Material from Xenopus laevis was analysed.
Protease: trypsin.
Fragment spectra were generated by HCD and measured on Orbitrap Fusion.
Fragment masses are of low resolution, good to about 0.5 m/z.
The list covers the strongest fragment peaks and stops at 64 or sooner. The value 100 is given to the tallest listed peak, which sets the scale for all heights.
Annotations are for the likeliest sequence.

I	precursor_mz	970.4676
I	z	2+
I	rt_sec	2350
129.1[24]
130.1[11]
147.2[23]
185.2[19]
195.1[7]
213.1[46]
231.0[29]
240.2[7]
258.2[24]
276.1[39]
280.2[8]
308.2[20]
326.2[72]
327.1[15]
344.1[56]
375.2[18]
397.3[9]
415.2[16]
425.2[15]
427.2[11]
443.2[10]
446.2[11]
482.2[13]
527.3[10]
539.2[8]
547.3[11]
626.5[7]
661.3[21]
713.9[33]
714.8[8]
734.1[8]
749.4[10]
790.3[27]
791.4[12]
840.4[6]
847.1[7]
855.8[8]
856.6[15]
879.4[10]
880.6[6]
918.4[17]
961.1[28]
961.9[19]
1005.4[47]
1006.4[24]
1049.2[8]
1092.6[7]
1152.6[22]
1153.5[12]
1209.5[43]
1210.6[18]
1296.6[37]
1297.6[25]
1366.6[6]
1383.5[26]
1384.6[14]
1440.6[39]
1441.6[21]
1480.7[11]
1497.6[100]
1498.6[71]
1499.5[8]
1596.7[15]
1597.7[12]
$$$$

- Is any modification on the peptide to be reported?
  No modifications to list.

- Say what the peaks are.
  147.2	y1 +K
276.1	y2 +E
375.2	y3 +V
446.2	y4 +A
547.3	y5 +T
661.3	y6 +N
790.3	y7 +E
918.4	y8 +Q
1005.4	y9 +S
1152.6	y10 +F
1209.5	y11 +G
1296.6	y12 +S
1383.5	y13 +S
1440.6	y14 +G
1497.6	y15 +G
749.4	y15++
1596.7	y16 +V
855.8	y17++ +L
231.0	b2 +ET
344.1	b3 +L
443.2	b4 +V
258.2	y2-H2O
1366.6	y13-NH3
1480.7	y15-NH3
213.1	b2-H2O
326.2	b3-H2O
425.2	b4-H2O
482.2	b5-H2O
539.2	b6-H2O
415.2	a4
791.4	y7 isotope
1006.4	y9 isotope
1153.5	y10 isotope
1210.6	y11 isotope
1297.6	y12 isotope
1384.6	y13 isotope
1441.6	y14 isotope
1498.6	y15 isotope
1597.7	y16 isotope

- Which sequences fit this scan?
  ETLVGGSSGFSQENTAVEK
Reliability: near certain, 99%

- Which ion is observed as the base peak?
  m/z 1497.6: y15, the last 15 residues (GGSSGFSQENTAVEK), charge 1+.

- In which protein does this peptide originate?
  Nuclear autoantigenic sperm protein (XELAEV_18023070mg, A0A974D3F5), residues 495 to 513; the same sequence is also encoded elsewhere (other genes: 1).

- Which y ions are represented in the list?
  y1, y2, y3, y4, y5, y6, y7, y8, y9, y10, y11, y12, y13, y14, y15, y16 and y17.

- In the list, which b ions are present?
  b2, b3 and b4.